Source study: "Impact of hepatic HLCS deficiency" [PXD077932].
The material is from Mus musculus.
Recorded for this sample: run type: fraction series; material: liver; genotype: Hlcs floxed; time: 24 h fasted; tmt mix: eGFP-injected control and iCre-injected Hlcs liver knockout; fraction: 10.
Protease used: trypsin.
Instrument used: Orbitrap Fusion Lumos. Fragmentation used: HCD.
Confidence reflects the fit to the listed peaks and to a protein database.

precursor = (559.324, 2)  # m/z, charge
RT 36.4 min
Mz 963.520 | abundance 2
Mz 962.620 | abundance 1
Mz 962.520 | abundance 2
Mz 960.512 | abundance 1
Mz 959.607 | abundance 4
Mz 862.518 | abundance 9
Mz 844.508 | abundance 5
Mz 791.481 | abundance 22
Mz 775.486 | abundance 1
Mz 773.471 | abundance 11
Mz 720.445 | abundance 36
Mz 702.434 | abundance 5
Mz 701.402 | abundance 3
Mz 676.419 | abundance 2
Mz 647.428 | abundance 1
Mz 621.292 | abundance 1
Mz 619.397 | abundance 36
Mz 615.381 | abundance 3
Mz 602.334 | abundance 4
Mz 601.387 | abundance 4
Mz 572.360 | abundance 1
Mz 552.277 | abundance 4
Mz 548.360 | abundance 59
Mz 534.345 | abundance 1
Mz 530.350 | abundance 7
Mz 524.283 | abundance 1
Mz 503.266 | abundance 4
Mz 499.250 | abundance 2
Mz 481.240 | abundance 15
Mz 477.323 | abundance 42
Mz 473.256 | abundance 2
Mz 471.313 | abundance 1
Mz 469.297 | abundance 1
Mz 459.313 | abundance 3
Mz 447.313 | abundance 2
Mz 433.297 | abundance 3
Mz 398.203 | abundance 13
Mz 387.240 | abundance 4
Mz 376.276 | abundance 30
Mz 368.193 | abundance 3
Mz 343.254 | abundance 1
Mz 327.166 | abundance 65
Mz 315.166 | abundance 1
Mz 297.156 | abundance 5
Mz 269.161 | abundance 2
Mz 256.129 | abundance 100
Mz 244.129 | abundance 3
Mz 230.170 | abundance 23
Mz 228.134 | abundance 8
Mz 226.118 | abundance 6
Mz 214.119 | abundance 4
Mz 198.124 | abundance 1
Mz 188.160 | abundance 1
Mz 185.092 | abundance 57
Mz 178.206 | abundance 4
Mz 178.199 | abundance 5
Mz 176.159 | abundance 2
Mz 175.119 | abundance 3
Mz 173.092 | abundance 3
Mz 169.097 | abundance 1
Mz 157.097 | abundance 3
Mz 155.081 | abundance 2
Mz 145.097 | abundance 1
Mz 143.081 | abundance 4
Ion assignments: internal AA (143.081), internal AT-CO (145.097), internal AT-H2O (155.081), a(2) (157.097), internal AT (173.092), b(2) (185.092), internal AAA (214.119), internal AAT-H2O (226.118), a(3) (228.134), tag ion (230.170), internal AAT (244.129), b(3) (256.129), internal AAAT (315.166), b(4) (327.166), y(1) (376.276), y(6)-H2O^2 (387.240), b(5) (398.203), y(2)-H2O (459.313), y(2) (477.323), b(6)-H2O (481.240), b(6) (499.250), y(3)-H2O (530.350), y(3) (548.360), b(7)-H2O (552.277), y(4)-H2O (601.387), y(4) (619.397), y(5)-H2O (702.434), y(5) (720.445), y(6)-H2O (773.471), y(6) (791.481), y(7)-H2O (844.508), y(7) (862.518)
Proposed peptide: [+42.0106]-AAAAATAATK[+229.1629]
Reliability: very high, 99%
Molecular formula: C45[13C]4H85N12[15N]O16
Monoisotopic mass: 1116.6342 Da
Matched intensity: 89%
Bond coverage: 8 of 9
From protein: Very-long-chain (3R)-3-hydroxyacyl-CoA dehydratase 2 (Hacd2, Q9D3B1)
Species: Mus musculus
Neutral mass: 1116.633 Da
Looks chimeric with: [+229.1629]-GTDVVLER (2+, m/z 559.33): y(1) (175.119), b(3) (503.266), b(4) (602.334), y(5) (615.381), b(5) (701.402)